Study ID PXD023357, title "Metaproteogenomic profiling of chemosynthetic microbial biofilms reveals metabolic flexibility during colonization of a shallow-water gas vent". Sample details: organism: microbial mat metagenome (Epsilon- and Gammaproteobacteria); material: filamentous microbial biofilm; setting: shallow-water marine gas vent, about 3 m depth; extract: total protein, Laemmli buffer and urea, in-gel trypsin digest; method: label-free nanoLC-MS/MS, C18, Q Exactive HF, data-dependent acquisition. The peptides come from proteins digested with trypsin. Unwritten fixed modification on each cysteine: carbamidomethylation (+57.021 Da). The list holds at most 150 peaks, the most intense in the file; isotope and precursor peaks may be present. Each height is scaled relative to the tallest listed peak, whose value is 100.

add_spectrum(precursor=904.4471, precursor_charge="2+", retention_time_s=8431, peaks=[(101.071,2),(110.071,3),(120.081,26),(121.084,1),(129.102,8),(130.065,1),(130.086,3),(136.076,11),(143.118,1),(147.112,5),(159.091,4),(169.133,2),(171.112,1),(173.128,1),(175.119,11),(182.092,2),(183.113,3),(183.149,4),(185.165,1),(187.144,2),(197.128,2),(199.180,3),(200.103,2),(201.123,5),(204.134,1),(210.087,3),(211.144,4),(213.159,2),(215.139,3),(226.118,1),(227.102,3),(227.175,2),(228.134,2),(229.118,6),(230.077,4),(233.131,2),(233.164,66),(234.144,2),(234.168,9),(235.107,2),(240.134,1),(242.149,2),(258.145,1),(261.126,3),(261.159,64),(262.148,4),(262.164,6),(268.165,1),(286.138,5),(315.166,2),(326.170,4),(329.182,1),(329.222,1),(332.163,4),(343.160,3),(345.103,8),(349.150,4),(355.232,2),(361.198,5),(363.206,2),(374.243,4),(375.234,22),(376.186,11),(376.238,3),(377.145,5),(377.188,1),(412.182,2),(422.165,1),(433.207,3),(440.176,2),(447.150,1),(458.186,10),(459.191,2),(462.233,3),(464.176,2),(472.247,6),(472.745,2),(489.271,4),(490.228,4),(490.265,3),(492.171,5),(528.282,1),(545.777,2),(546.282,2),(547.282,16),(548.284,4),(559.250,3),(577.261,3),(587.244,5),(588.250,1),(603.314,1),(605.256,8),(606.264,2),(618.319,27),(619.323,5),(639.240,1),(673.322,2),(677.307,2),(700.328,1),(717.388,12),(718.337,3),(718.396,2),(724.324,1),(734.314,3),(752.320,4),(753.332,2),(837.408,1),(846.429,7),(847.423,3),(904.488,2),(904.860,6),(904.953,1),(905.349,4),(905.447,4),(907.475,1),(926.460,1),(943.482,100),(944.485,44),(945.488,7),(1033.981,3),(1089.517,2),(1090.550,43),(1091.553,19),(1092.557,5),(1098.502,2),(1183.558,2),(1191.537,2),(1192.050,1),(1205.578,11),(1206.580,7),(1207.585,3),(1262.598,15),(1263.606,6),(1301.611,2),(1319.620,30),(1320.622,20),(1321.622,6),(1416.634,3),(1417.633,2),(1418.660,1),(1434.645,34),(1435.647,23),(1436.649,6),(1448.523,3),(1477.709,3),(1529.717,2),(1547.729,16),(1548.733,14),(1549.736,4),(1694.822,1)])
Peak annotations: 175.12 y1 +R | 262.15 y2 +S | 375.23 y3 +L | 490.27 y4 +D | 547.28 y5 +G | 618.32 y6 +A | 717.39 y7 +V | 846.43 y8 +E | 943.48 y9 +P | 472.25 y9++ | 1090.55 y10 +F | 545.78 y10++ | 1205.58 y11 +D | 1262.60 y12 +G | 1319.62 y13 +G | 1434.65 y14 +D | 1547.73 y15 +L | 261.16 b2 +IF | 374.24 b3 +L | 489.27 b4 +D | 603.31 b6 +GG | 718.34 b7 +D | 926.46 y9-NH3 | 1301.61 y13-H2O | 1416.63 y14-H2O | 1529.72 y15-H2O | 528.28 b5-H2O | 700.33 b7-H2O | 233.16 a2 | 143.12 internal VA-CO | 171.11 internal VA | 173.13 internal LS-CO | 183.11 internal LS-H2O | 201.12 internal LS | 227.10 internal PE | 228.13 internal VAG | 229.12 internal LD | 230.08 internal DGG | 286.14 internal LDG | 326.17 internal PEV | 343.16 internal LDGG | 345.10 internal DGGD | 376.19 internal FLD | 377.15 internal GGDF | 433.21 internal FLDG | 120.08 imm(F) | 121.08 imm(F) isotope | 234.17 a2 isotope | 262.16 b2 isotope | 376.24 y3 isotope | 377.19 internal FLD isotope | 472.75 y9++ isotope | 546.28 y10++ isotope | 548.28 y5 isotope | 619.32 y6 isotope | 718.40 y7 isotope | 944.49 y9 isotope | 945.49 y9 2nd isotope | 1091.55 y10 isotope | 1092.56 y10 2nd isotope | 1206.58 y11 isotope | 1207.59 y11 2nd isotope | 1263.61 y12 isotope | 1320.62 y13 isotope | 1321.62 y13 2nd isotope | 1417.63 y14-H2O isotope | 1435.65 y14 isotope | 1436.65 y14 2nd isotope | 1548.73 y15 isotope | 1549.74 y15 2nd isotope
Candidate peptides:
1. IFLDGGDFPEVAGDLSR: high, 99%
PTMs: none; Formula: C81H122N20O27; Precursor error: +0.5 ppm; Intensity explained: 78%; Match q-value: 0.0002; Measured neutral mass: 1806.880 Da